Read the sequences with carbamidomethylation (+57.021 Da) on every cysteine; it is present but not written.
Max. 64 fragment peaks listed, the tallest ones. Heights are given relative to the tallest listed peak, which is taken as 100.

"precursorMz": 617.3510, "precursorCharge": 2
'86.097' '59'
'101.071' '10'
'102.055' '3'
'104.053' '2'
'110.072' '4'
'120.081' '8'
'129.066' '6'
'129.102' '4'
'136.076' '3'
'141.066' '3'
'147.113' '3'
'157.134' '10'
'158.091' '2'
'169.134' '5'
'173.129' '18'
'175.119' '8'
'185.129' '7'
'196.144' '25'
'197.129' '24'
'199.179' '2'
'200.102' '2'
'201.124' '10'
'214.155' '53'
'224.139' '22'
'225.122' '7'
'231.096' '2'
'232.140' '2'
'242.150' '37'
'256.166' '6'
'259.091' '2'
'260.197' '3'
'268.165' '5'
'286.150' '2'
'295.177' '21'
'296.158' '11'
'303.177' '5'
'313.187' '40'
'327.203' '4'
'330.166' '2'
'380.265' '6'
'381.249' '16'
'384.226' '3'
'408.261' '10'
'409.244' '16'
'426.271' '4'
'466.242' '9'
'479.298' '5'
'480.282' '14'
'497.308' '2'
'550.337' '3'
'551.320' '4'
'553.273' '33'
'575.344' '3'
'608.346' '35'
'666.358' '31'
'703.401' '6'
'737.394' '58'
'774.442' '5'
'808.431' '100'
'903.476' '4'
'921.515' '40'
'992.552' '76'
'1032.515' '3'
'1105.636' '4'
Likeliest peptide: QLAIAALSYAGR
Est. probability: 99%
Modifications: none
Formula: C55H92N16O16
Mass error: -0.2 ppm
Intensity explained: 84%
Backbone bonds with an ion: 11 of 11
Protein: Uncharacterized protein (GPY51_08255, A0A6L9JM89)
Protein positions: 170-181
Organism: Photorhabdus laumondii
Peak identities:
86.097 → L/I immonium
101.071 → a1
129.066 → int(AG)
136.076 → Y immonium
157.134 → int(LA-28)
158.091 → y1-17
173.129 → int(LS-28)
175.119 → y1
185.129 → int(LA)
201.124 → int(LS)
214.155 → a2
224.139 → b2-18
225.122 → b2-17
232.140 → y2
242.150 → b2
256.166 → int(AIA)
286.150 → y3-17
295.177 → b3-18
296.158 → b3-17
303.177 → y3
313.187 → b3
327.203 → int(AIAA)
408.261 → b4-18
409.244 → b4-17
426.271 → b4
466.242 → y4
479.298 → b5-18
480.282 → b5-17
497.308 → b5
550.337 → b6-18
551.320 → b6-17
553.273 → y5
608.346 → prec-18^2+
666.358 → y6
737.394 → y7
808.431 → y8
921.515 → y9
992.552 → y10
1105.636 → y11

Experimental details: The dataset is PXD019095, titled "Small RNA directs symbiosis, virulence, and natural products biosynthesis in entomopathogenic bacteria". In terms of species, the sample is from Photorhabdus laumondii. Proteolysis: trypsin. Data were collected on Q Exactive.